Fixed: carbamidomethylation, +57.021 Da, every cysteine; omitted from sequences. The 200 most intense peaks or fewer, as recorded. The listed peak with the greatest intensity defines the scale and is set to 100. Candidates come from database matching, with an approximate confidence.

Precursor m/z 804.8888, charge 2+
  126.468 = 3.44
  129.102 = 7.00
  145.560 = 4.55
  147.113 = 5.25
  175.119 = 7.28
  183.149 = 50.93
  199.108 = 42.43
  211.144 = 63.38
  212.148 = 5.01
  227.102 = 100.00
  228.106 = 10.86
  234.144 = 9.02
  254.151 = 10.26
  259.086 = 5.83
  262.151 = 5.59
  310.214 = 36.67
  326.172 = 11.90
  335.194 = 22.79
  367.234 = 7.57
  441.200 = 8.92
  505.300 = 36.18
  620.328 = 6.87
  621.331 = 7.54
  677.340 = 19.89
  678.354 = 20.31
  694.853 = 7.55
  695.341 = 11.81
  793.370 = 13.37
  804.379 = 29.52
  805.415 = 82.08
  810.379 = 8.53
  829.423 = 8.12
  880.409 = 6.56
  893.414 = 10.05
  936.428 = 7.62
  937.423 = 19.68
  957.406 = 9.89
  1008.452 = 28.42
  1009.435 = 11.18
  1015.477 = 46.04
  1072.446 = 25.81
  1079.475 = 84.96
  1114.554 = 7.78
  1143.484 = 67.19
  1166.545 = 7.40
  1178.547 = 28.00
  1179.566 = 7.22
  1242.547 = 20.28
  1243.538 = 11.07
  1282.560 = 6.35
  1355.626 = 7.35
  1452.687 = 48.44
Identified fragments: 129.102: a2; 175.119: y1; 254.151: b3; 262.151: y2; 310.214: int VPL; 367.234: b4; 810.379: y7; 893.414: y8-CH4SO; 957.406: y8; 1072.446: y9; 1079.475: y10-CH4SO; 1143.484: y10; 1178.547: y11-CH4SO; 1242.547: y11; 1355.626: y12; 1452.687: y13
Putative IDs: {"GVPLVADM(+15.99)SSNIM(+15.99)SR": "99%"}
Modifications: oxidation on M8 and oxidation on M13
Formula: C65H113N19O24S2
Precursor mass error: -1.0 ppm
Intensity explained: 34%
Protein match: Phosphoserine aminotransferase (LOC113500574, A0A7E5W997)
Organism: Trichoplusia ni
Observed mass: 1607.763 Da
Order not fixed by the main ion series: G1-V2, S9-M13

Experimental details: Species in the dataset: Spodoptera frugiperda and Trichoplusia ni. Recorded for this sample: strain: High Five; material: cells; extract: tryptic peptides, high pH reversed-phase prefractionated; method: MaxQuant Andromeda peak list, HCD FTMS. Digestion was done with trypsin. Note that fragments of known charge are reported as if singly charged.